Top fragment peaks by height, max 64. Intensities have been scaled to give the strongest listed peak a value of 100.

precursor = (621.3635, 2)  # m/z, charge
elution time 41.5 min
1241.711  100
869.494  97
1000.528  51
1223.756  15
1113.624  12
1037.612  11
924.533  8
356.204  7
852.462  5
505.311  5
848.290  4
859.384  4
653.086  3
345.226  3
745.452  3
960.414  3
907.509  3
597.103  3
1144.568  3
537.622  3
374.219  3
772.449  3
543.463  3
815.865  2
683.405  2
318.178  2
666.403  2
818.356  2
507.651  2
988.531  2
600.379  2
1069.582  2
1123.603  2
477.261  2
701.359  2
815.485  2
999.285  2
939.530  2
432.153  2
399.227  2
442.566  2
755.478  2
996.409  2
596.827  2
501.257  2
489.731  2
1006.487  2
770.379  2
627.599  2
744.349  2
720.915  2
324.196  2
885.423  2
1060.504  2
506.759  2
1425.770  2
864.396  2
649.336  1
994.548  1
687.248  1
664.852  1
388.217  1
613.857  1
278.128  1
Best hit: KLMPGRIQLW, firm
Mods: none | Share of listed intensity explained: 72% | Protein match: RNA-binding protein 47 (RBM47, A0AV96) | Residues: 213-222 | Observed mass: 1240.712 Da
Ions assigned: precursor = 1241.711 | y7 = 869.494 | y8 = 1000.528 | y9 = 1113.624 | b9 = 1037.612 | b8 = 924.533 | b3-NH3 = 356.204 | y7-NH3 = 852.462 | a3 = 345.226 | b8-NH3 = 907.509 | y6 = 772.449 | b6 = 683.405 | y2 = 318.178

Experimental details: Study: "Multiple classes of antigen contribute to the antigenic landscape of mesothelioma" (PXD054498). Organism(s): Homo sapiens. Experimental condition: material: pleural effusion cells; clinical group: epithelioid malignant pleural mesothelioma; extract: HLA class I peptides (W6/32 immunoprecipitation). The peptides under study were measured in the absence of a protease digestion step. The mass spectrometer was Bruker Daltonics timsTOF series.